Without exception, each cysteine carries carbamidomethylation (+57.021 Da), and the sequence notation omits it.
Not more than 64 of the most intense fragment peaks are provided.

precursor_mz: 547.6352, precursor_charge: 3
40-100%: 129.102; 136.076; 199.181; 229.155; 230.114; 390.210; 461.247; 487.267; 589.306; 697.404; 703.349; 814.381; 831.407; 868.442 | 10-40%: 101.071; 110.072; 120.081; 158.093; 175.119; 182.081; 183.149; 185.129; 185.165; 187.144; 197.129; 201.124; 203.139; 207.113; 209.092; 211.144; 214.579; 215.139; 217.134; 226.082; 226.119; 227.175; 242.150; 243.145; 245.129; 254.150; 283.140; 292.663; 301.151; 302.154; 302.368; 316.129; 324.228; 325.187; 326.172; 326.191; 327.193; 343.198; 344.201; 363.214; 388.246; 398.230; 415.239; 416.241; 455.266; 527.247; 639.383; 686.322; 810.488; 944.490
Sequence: NKPFPLLQNQASQR (prob. 0.99)
Calculated monoisotopic mass: 1639.8794 Da | Precursor error: +2.6 ppm | Matched intensity: 41% | From protein: Membrane protein insertase YidC (yidC, Q5ZR81)
Explained peaks: 175.12 (y1+) | 390.21 (y3+) | 461.25 (y4+) | 589.31 (y5+) | 703.35 (y6+) | 831.41 (y7+) | 944.49 (y8+) | 243.15 (b2+) | 487.27 (b4+) | 292.66 (b5++) | 697.40 (b6+) | 810.49 (b7+) | 158.09 (y1-NH3+) | 686.32 (y6-NH3+) | 814.38 (y7-NH3+) | 226.12 (b2-NH3+) | 324.23 (int. PLL) | 455.27 (int. PFPL) | 101.07 (imm(Q)) | 120.08 (imm(F))

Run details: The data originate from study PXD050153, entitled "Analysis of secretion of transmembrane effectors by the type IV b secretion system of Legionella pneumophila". The sample was taken from Legionella pneumophila. The study asks how transmembrane-domain effectors of Legionella pneumophila are secreted by the type IVb (Dot/Icm) secretion system. Bacterial crude membranes were separated on a sucrose density gradient into 12 fractions, and fractions were analysed by in-gel digestion and LC-MS/MS to profile effector localisation. Some inner membrane samples were urea-extracted before analysis. The digest was prepared with trypsin. The fragmentation method was HCD, and the measurements were made on Q Exactive.